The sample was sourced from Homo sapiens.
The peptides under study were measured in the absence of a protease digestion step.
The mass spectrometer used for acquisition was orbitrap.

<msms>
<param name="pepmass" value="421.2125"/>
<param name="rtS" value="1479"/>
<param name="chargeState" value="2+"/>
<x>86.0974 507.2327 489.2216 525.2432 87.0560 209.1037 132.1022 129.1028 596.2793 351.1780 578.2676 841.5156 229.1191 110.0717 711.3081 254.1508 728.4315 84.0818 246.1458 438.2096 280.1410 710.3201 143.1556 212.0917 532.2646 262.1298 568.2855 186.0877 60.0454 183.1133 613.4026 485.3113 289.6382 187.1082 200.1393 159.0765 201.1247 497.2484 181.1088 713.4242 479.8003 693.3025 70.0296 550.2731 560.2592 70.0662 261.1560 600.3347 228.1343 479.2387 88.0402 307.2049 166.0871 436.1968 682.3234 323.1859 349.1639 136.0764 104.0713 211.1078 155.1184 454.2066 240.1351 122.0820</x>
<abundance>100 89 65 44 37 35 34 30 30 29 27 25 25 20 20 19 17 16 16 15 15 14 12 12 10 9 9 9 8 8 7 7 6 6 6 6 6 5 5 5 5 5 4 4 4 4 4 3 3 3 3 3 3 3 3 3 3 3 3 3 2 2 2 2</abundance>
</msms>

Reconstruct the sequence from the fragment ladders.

The precursor ion at m/z 421.2125 carries charge 2+, so its neutral mass is 840.410 Da.

We read the b series from the N-terminus, starting from a proton (1.007):
b2 209.1037: +208.0964 = tentatively A + H, order unknown
b3 280.1410: +71.0373 = A
b4 351.1780: +71.0370 = A
b5 438.2096: +87.0316 = S
b6 525.2432: +87.0336 = S
b7 596.2793: +71.0361 = A
b8 710.3201: +114.0408 = N
MH+ minus water minus the last b ion: 113.09 = L/I

From these steps alone: <208.0964>AASSANL. Mass does not tell L from I, so L stands for either.

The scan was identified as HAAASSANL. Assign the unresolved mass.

HA accounts for the 208.0964 gap (calc. 208.096).
Whole peptide: calculated 840.409 Da, measured 840.410.

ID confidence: 0.99
Labelled peaks:
132.10 y1+
246.15 y2+
209.10 b2+
280.14 b3+
351.18 b4+
438.21 b5+
525.24 b6+
596.28 b7+
710.32 b8+
228.13 y2-H2O+
229.12 y2-NH3+
262.13 b3-H2O+
507.23 b6-H2O+
578.27 b7-H2O+
289.64 b7-H2O++
693.30 b8-NH3+
181.11 a2+
323.19 a4+
497.25 a6+
568.29 a7+
682.32 a8+
159.08 int(AS)
186.09 int(AN)
60.05 imm S
86.10 imm L/I
87.06 imm N
110.07 imm H